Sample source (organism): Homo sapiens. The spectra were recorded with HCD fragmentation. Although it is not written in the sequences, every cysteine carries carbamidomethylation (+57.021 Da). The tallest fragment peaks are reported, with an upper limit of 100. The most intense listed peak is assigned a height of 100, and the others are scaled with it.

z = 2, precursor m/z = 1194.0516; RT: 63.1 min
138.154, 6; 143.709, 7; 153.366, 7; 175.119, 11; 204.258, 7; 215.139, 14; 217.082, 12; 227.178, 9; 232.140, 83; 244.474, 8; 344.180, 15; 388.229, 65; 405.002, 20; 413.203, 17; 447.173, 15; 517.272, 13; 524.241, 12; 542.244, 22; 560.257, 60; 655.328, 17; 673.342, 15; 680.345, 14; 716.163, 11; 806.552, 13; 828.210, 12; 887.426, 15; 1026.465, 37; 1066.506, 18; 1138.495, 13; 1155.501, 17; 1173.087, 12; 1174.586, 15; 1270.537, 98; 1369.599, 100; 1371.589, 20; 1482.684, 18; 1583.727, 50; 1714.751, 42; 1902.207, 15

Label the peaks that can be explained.
y12 1369.599
y11 1270.537
y2 232.140
y4 388.229
b5 560.257
y14 1583.727
y15 1714.751
y9 1026.465
b5-H2O 542.244
y13 1482.684
b4-H2O 413.203
y10 1155.501
b6-H2O 655.328
internal TEI 344.180
b6 673.342
internal TDTE 447.173
b8-H2O 887.426
y6 680.345
b2 215.139
y10-NH3 1138.495
y5 517.272
internal TD 217.082
y1 175.119

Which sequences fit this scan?
LTDTEIMTLVDETNMYEGVGR
Certainty: confident
Alternatives: n/a

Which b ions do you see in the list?
b2, b5 and b6.

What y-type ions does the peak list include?
y1, y2, y4, y5, y6, y9, y10, y11, y12, y13, y14 and y15.

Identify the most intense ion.
The peak at m/z 1369.599 is assigned to y12, which represents the last 12 residues (VDETNMYEGVGR), charge 1+.

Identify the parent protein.
Prefoldin subunit 1 (PFDN1, O60925), residues 46 to 66.